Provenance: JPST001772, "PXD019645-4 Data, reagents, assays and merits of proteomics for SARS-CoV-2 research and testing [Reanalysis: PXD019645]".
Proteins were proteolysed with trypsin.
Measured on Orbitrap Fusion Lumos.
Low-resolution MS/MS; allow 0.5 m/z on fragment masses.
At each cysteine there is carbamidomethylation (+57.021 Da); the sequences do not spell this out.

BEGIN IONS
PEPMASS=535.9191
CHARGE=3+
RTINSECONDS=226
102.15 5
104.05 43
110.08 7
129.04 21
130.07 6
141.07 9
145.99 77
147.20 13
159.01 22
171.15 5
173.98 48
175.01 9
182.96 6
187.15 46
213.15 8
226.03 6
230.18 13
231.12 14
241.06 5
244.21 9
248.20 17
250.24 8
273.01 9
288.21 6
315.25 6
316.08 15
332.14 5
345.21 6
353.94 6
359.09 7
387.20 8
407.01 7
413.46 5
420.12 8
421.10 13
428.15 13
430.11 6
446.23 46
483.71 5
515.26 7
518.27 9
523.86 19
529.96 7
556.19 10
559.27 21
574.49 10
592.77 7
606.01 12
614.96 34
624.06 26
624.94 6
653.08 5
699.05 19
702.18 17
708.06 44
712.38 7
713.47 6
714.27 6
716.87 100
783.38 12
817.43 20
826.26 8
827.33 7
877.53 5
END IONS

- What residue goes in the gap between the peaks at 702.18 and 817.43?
  Gap: 115.25 | Match: aspartate (D) | Residue mass: 115.03

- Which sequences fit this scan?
  [+42.0106]-MGEEANDDKKPTTK [99%]

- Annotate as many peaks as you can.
  248.20 y2, 446.23 y4, 574.49 y5, 702.18 y6, 817.43 y7, 523.86 y9++, 559.27 y10++, 624.06 y11++, 716.87 y13++, 173.98 b1, 129.04 y1-H2O, 230.18 y2-H2O, 428.15 y4-H2O, 614.96 y11-H2O++, 708.06 y13-H2O++, 213.15 b2-H2O, 145.99 a1, 231.12 b2 or y2-NH3, 104.05 immonium M

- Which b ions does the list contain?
  b1.

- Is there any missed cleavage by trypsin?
  1; cleavage was missed after K9.

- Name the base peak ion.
  You are looking at y13++ at m/z 716.87, which corresponds to the last 13 residues (GEEANDDKKPTTK), charge 2+.

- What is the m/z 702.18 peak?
  The peak at m/z 702.18 is assigned to y6, which represents the last 6 residues (KKPTTK), charge 1+.